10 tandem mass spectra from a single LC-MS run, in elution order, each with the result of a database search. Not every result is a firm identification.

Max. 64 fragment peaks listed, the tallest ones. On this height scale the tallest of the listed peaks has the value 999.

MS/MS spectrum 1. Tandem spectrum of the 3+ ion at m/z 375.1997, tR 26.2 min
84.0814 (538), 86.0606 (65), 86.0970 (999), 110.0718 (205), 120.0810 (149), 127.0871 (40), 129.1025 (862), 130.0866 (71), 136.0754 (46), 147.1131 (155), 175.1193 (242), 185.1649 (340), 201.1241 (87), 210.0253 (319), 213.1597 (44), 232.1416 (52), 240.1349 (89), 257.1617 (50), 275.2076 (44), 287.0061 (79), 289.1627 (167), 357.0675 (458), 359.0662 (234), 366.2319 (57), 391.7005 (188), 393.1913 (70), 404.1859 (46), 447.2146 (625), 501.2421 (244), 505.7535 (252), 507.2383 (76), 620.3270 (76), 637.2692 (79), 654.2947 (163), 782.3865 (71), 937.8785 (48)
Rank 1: LVEKH(+15.99)PDGGR, 0.75
Measured neutral mass: 1122.577 Da
Peak identities:
84.0814,immonium K-17
86.0970,immonium L/I
110.0718,immonium H
175.1193,y1
185.1649,a2
213.1597,b2
232.1416,y2
289.1627,y3
391.7005,y7^2+
404.1859,y4
447.2146,y8-18^2+
501.2421,y5
505.7535,y9^2+
637.2692,y6-17
654.2947,y6
782.3865,y7

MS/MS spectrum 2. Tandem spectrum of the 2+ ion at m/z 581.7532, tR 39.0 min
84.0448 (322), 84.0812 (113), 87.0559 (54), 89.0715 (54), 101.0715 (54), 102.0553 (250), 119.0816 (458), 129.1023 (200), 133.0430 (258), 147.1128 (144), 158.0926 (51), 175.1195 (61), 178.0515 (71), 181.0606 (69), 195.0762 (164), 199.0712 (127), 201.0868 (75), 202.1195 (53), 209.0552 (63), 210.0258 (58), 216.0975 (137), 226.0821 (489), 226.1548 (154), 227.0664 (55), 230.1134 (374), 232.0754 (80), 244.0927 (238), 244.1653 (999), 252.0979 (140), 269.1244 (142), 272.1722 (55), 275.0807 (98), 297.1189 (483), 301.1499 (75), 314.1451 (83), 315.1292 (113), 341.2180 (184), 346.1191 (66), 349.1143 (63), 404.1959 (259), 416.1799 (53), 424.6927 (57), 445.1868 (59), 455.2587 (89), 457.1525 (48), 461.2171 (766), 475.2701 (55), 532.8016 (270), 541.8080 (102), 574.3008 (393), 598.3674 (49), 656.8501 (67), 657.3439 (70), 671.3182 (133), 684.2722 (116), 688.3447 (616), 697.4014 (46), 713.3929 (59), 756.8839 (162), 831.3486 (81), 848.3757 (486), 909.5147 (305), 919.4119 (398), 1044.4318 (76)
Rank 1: ENAC(+57.02)NLGC(+57.02)PK, 0.99
Mods: carbamidomethylation on C4 and carbamidomethylation on C8; Formula: C45H75N15O17S2; Precursor mass error: +1.0 ppm; Backbone bonds with an ion: 8 of 9; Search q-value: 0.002; Measured neutral mass: 1161.492 Da
Peak identities:
84.0448,immonium E-18
84.0812,immonium K-17
87.0559,immonium N
102.0553,a1
129.1023,y1-18
133.0430,immonium C(cam)
147.1128,y1
216.0975,a2
226.0821,b2-18
226.1548,y2-18
227.0664,b2-17
232.0754,int. AC(+57.02)
244.0927,b2
244.1653,y2
275.0807,int. C(+57.02)N
297.1189,b3-18
315.1292,b3
346.1191,int. NAC(+57.02)
404.1959,y3
416.1799,y7-17^2+
424.6927,y7^2+
445.1868,int. C(+57.02)NLG
457.1525,b4-18
461.2171,y4
574.3008,y5
671.3182,y6-17
684.2722,b6-18
688.3447,y6
831.3486,y7-17
848.3757,y7
919.4119,y8

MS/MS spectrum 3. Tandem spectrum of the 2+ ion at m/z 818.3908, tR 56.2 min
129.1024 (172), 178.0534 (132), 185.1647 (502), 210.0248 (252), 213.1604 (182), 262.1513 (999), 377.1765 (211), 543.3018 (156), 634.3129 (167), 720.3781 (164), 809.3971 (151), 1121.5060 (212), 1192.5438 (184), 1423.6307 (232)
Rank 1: IVSSGAGNQGMSAVN(+0.98)SR, 0.90
Mods: deamidation on N15; Formula: C64H110N22O26S; Precursor mass error: -0.7 ppm; Backbone bonds with an ion: 6 of 16; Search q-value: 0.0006; Organism: Drosophila melanogaster; Measured neutral mass: 1634.767 Da
Peak identities:
185.1647,a2
213.1604,b2
262.1513,y2
377.1765,y3
634.3129,y6
809.3971,precursor-18^2+
1121.5060,y11
1192.5438,y12
1423.6307,y15

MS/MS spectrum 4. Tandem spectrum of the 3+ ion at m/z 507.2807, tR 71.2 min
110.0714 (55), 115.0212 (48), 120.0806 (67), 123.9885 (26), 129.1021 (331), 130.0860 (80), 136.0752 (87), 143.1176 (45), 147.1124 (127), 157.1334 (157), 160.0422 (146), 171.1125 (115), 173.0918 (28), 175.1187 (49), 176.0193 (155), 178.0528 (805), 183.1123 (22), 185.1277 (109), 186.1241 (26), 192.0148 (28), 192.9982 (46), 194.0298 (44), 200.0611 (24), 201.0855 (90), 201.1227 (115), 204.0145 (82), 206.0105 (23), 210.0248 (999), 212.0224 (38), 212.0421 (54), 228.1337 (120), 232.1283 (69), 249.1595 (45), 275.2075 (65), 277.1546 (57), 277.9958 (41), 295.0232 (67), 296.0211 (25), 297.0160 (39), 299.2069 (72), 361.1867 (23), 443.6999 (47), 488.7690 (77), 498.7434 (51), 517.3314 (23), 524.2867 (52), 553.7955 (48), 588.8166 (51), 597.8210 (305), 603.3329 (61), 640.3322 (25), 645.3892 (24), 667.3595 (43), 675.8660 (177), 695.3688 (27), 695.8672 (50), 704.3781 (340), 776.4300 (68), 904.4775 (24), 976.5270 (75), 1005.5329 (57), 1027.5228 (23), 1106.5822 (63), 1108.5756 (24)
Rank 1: LAEVTTQMQEIKK picked at isotope +1, 0.90
Mods: none; Formula: C65H115N17O22S; Backbone bonds with an ion: 9 of 12; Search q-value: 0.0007; Measured neutral mass: 1518.820 Da (M+1 peak)
Peak identities:
129.1021,y1-18
130.0860,y1-17
147.1124,y1
157.1334,a2
185.1277,b2
275.2075,y2
517.3314,y4
553.7955,y9^2+
603.3329,y10^2+
645.3892,y5
776.4300,y6
1005.5329,y8
1106.5822,y9

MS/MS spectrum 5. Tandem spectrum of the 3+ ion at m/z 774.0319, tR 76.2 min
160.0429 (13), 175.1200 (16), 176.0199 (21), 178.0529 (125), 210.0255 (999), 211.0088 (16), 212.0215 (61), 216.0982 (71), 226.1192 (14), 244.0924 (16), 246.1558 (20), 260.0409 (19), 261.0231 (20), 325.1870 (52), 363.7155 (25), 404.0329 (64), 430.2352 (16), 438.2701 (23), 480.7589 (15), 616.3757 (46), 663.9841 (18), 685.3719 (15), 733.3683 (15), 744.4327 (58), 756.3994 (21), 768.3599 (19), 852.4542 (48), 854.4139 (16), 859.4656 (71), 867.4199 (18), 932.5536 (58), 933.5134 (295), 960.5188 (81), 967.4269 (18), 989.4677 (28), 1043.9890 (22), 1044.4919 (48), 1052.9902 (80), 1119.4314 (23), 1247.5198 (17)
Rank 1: SQQDEERMDQLTN(+0.98)QLKEAR, 0.98
Mods: deamidation on N13; Formula: C92H154N30O38S; Precursor mass error: -1.0 ppm; Backbone bonds with an ion: 9 of 18; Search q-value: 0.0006; Organism: Drosophila melanogaster; Measured neutral mass: 2319.074 Da
Peak identities:
175.1200,y1
216.0982,b2
246.1558,y2
363.7155,y6-18^2+
430.2352,y7^2+
480.7589,y8^2+
616.3757,y5
744.4327,y6
768.3599,precursor-17^3+
859.4656,y7
960.5188,y8
1043.9890,y17-18^2+
1044.4919,y17-17^2+
1052.9902,y17^2+
1119.4314,b9
1247.5198,b10

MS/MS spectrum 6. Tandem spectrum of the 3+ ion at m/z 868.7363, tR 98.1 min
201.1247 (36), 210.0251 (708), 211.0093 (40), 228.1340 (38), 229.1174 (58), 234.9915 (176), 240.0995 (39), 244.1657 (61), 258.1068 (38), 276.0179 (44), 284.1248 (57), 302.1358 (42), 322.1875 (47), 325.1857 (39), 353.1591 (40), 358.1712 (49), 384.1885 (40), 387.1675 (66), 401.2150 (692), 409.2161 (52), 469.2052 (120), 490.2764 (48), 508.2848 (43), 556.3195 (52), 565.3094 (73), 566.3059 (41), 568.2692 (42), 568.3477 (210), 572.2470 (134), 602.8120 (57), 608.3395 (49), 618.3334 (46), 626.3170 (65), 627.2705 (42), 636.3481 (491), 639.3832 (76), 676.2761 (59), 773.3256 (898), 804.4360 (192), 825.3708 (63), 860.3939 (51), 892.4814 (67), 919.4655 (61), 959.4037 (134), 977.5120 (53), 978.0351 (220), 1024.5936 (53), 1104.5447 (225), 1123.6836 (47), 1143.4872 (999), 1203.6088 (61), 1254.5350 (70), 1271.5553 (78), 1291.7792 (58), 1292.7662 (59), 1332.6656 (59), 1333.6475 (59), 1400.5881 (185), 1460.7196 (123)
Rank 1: ALHSVGAPAN(+0.98)GQVEQPSWPC(+57.02)DPER picked at isotope +1, 0.90
Mods: deamidation on N10 and carbamidomethylation on C20; Formula: C111H167N33O38S; Backbone bonds with an ion: 15 of 23; Organism: Drosophila melanogaster; Measured neutral mass: 2603.187 Da (M+1 peak)
Peak identities:
201.1247,int. VE-28
228.1340,int. QV
229.1174,int. VE
240.0995,int. EQ-18
258.1068,int. EQ
284.1248,int. PAN(+0.98)
322.1875,b3
325.1857,int. VGAP
384.1885,y3-17
387.1675,y6^2+
401.2150,y3
409.2161,b4
469.2052,int. PAN(+0.98)GQ
490.2764,b5-18
508.2848,b5
565.3094,b6
568.2692,int. PAN(+0.98)GQV
572.2470,y9^2+
618.3334,b7-18
627.2705,y10-18^2+
636.3481,b7
676.2761,y5
773.3256,y6
804.4360,b9
919.4655,b10
959.4037,y7
1104.5447,b12
1143.4872,y9
1203.6088,b13
1254.5350,y10-17
1271.5553,y10
1332.6656,b14
1400.5881,y11
1460.7196,b15

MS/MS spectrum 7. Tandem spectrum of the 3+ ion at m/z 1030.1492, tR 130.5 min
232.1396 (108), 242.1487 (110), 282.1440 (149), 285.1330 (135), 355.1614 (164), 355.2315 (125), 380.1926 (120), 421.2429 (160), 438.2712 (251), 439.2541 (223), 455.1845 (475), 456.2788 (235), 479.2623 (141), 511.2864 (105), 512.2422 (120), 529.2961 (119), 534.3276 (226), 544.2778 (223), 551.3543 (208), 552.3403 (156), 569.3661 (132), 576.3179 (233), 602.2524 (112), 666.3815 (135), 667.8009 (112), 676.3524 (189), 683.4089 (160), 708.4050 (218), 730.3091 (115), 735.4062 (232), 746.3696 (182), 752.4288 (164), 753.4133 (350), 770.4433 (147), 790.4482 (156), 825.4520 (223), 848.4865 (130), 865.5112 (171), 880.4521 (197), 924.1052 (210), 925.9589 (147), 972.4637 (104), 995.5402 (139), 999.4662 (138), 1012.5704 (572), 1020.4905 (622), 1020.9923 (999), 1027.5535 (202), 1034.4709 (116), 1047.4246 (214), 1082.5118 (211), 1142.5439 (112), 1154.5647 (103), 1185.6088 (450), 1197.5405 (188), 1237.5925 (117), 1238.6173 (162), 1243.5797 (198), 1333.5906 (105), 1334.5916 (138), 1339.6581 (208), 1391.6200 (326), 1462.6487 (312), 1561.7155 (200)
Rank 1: WMHFSN(+0.98)GSVPPNAVVAGHDSDGDTIYVGR picked at isotope +2, 0.40; WMHFSNGSVPPNAVVAGHDSDGDTIYVGR picked at isotope +3, 0.25; WMHFSNGSVPPN(+0.98)AVVAGHDSDGDTIYVGR picked at isotope +2, 0.20
Deamidation and a 13C precursor both add about 1 Da.
Organism: Drosophila melanogaster; Measured neutral mass: 3087.426 Da (M+2 peak)
Peak identities (first sequence):
232.1396,y2
380.1926,int. PPNA
455.1845,b3
479.2623,int. PPNAV
602.2524,b4
667.8009,y12^2+
708.4050,y6
880.4521,y8
1020.4905,y20^2+
1020.9923,y20^2+ 13C
1047.4246,b9
1082.5118,y10
1197.5405,y11
1334.5916,y12
1391.6200,y13
1462.6487,y14
1561.7155,y15

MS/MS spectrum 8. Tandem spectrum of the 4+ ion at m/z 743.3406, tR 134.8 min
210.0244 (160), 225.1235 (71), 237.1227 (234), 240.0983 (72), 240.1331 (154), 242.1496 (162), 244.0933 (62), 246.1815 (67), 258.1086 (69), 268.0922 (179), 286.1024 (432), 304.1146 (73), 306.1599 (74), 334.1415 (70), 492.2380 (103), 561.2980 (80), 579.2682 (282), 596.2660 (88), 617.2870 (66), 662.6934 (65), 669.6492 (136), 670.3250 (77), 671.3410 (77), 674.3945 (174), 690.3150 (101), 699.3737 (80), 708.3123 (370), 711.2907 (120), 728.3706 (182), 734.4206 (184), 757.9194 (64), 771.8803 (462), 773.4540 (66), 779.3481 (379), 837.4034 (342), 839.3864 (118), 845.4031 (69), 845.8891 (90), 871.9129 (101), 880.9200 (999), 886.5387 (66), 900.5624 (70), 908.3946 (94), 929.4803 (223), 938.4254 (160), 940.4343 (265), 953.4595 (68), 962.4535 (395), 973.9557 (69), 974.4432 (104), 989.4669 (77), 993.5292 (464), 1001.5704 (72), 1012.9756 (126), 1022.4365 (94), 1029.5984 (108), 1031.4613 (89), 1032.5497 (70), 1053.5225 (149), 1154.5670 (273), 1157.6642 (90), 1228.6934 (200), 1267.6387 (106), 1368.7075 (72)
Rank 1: KQDLDDSLQAHQYFADANEAESWMR picked at isotope +2, 0.90
Mods: none; Formula: C127H186N36O45S; Backbone bonds with an ion: 10 of 24; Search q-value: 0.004; Organism: Drosophila melanogaster; Measured neutral mass: 2969.333 Da (M+2 peak)
Peak identities:
240.1331,b2-17
258.1086,int. ADA
306.1599,y2
334.1415,int. FAD
492.2380,y3
579.2682,y4
617.2870,b11-18^2+
690.3150,y5-18
708.3123,y5
779.3481,y6
845.4031,b14^2+
871.9129,b15-18^2+
880.9200,b15^2+
908.3946,y7
938.4254,b16^2+
973.9557,b17^2+
1022.4365,y8

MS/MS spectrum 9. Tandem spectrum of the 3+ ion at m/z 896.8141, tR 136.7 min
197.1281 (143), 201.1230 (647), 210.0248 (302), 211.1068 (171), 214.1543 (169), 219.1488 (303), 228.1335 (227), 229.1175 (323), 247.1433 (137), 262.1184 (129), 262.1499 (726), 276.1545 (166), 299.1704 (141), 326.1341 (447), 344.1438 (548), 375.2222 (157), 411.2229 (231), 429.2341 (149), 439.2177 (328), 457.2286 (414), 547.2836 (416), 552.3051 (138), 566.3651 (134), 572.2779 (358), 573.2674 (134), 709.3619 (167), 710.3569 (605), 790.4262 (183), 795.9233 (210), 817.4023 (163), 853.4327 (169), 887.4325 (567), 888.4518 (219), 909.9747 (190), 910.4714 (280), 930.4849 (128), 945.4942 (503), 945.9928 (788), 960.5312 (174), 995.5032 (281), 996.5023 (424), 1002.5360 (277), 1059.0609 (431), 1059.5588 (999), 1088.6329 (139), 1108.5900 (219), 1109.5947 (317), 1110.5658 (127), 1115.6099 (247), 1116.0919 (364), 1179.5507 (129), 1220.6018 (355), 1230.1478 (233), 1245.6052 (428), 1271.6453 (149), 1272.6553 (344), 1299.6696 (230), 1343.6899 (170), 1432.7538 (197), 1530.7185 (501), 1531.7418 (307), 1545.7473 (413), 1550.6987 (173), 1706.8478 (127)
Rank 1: EVDLINIALDSAGTADKGLGSASLVEK picked at isotope +2, 0.90; EVDLIN(+0.98)IALDSAGTADKGLGSASLVEK picked at isotope +1, 0.10
Deamidation and a 13C precursor both add about 1 Da.
Mods: none; Formula: C115H196N30O43; Backbone bonds with an ion: 14 of 26; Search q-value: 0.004; Organism: Drosophila melanogaster; Measured neutral mass: 2687.420 Da (M+2 peak)
Peak identities (first sequence):
201.1230,a2
211.1068,b2-18
228.1335,int. GLG
229.1175,b2
276.1545,y2
299.1704,int. NIA
326.1341,b3-18
344.1438,b3
375.2222,y3
429.2341,a4
439.2177,b4-18
457.2286,b4
552.3051,b5-18
790.4262,y8
795.9233,y17^2+
853.4327,y18^2+
909.9747,y19^2+
910.4714,y19^2+ 13C
945.4942,y20^2+
945.9928,y20^2+ 13C
960.5312,y10
1059.0609,y22^2+
1059.5588,y22^2+ 13C
1088.6329,y11
1115.6099,y23^2+
1432.7538,y15

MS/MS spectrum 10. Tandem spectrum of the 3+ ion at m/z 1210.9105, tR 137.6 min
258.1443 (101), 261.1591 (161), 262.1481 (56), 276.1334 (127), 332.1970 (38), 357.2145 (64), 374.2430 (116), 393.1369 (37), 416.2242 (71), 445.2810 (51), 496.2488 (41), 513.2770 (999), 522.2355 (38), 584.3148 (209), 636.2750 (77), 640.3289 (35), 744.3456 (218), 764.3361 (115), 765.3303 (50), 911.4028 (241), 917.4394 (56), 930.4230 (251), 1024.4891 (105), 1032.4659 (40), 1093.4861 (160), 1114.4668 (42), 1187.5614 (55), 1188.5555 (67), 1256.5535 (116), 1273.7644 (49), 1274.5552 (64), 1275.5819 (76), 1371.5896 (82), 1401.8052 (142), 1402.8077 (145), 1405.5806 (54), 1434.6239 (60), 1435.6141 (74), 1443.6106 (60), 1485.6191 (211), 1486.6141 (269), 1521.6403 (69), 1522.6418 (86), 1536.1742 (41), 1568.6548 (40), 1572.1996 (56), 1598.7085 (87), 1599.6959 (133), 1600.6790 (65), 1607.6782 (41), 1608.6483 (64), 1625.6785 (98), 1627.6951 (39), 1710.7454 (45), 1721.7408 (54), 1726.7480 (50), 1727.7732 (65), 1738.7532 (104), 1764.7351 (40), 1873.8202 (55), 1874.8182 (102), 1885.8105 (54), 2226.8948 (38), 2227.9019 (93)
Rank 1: FLILASVTADKIEPSYDDQSC(+57.02)SYIFQNMESR picked at isotope +3, 0.85
Mods: carbamidomethylation on C21; Formula: C159H243N39O54S2; Backbone bonds with an ion: 13 of 30; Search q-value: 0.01; Measured neutral mass: 3629.710 Da (M+3 peak)
Peak identities:
258.1443,int. ASV
261.1591,b2
262.1481,y2
357.2145,int. DKI
374.2430,b3
522.2355,y4
636.2750,y5
764.3361,y6
911.4028,y7
1024.4891,y8
1187.5614,y9
1188.5555,y9 13C
1256.5535,y10-18
1401.8052,b13
1402.8077,b13 13C
1434.6239,y11
1521.6403,y12
1522.6418,y12 13C
1764.7351,y14
2226.8948,y18
2227.9019,y18 13C

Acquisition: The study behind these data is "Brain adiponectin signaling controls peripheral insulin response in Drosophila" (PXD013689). organism=Drosophila melanogaster. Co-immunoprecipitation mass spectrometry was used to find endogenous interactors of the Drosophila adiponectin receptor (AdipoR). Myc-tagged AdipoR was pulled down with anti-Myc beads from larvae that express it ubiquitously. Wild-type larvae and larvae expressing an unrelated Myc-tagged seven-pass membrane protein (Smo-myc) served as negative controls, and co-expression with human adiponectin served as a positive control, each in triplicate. Sample details: material: whole larvae lysate; extract: anti-Myc immunoprecipitation. Proteins were proteolysed with trypsin. The experiment used Q Exactive as its mass spectrometer.